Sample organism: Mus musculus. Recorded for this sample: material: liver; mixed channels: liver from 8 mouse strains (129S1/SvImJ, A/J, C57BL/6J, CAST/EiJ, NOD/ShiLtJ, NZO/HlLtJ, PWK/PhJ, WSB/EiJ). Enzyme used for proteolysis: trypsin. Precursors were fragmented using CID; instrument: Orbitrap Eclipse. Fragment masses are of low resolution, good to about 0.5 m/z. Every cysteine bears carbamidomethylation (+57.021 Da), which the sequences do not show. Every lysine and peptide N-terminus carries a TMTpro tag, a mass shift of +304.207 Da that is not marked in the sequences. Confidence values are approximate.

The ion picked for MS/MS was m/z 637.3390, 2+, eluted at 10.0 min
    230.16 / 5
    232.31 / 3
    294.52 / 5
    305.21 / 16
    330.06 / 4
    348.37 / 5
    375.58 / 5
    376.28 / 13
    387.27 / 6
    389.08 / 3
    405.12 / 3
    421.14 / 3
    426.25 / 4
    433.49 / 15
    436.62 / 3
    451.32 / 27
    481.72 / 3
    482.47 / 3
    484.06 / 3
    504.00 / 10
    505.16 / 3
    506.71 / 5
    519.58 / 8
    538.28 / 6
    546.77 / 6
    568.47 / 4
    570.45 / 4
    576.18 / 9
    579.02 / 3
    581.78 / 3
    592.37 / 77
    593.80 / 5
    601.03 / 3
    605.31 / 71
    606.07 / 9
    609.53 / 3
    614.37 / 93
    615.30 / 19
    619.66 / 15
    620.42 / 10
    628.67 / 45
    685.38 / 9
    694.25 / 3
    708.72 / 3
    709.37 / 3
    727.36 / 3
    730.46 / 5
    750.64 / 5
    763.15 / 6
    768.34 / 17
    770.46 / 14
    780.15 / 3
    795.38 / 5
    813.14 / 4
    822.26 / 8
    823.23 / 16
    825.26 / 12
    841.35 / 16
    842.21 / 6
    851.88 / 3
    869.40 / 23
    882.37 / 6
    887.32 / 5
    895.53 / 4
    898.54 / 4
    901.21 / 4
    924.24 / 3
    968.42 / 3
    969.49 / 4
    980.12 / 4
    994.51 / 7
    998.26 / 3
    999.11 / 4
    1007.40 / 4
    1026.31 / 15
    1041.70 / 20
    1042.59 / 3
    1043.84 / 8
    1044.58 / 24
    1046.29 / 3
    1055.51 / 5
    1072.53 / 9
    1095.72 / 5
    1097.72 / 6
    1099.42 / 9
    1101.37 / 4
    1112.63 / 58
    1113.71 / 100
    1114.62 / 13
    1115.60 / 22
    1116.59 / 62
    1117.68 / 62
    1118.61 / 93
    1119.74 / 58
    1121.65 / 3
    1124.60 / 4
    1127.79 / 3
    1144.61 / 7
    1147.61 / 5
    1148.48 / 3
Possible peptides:
#1 QATYTT[Formyl]TR, fair
#2 QATYTTT[Formyl]R, speculative
The site of the modification is ambiguous.
Source protein: Mitochondrial 2-oxoglutarate/malate carrier protein (Slc25a11, Q9CR62)
Species: Mus musculus
Neutral mass: 1272.663 Da
Assigned peaks, assuming the first: {"405.12": "y3", "605.31": "b3", "628.67": "precursor-H2O^2", "768.34": "b4", "770.46": "y6", "841.35": "y7", "842.21": "y7 13C", "869.40": "b5", "1099.42": "b7"}